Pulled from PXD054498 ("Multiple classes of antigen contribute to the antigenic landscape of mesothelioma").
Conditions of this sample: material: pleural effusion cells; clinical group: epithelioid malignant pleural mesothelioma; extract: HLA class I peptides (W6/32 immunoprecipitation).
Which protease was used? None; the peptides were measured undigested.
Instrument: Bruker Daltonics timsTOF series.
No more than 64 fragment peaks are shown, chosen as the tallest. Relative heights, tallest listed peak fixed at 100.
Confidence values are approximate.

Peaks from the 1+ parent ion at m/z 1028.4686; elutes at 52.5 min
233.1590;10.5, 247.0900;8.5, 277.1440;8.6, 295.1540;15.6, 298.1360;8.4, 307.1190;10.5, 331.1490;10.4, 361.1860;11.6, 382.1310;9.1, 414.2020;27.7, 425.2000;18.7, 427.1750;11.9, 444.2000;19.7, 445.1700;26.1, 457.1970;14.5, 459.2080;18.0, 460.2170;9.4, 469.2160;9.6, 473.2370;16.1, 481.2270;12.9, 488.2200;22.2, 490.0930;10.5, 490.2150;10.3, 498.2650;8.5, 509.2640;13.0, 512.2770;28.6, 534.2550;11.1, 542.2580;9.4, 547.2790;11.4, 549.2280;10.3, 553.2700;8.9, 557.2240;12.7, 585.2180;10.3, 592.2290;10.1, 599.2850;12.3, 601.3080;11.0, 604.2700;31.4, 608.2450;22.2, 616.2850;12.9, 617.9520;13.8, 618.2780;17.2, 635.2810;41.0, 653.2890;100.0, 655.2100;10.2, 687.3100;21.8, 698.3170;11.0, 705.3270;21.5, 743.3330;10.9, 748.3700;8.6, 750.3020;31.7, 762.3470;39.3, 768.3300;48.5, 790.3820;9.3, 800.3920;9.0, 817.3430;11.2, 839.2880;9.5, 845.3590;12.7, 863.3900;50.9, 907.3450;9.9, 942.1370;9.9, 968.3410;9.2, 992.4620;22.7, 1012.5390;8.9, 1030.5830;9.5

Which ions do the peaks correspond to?
y4 425.2000
y6 +PM 653.2890
y7 +D 768.3300
b4 473.2370
b5 +M 604.2700
b6 +T 705.3270
b7 +G 762.3470
b8 +T 863.3900
y6-H2O 635.2810
y7-H2O 750.3020
b6-H2O 687.3100
b8-H2O 845.3590
a2 233.1590
DPMT internal 445.1700
PMTGT internal 488.2200

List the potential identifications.
LFDPMTGTF
Est. probability: 99%

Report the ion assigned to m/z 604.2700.
That's b5 at m/z 604.2700, in other words the first 5 residues (LFDPM), charge 1+.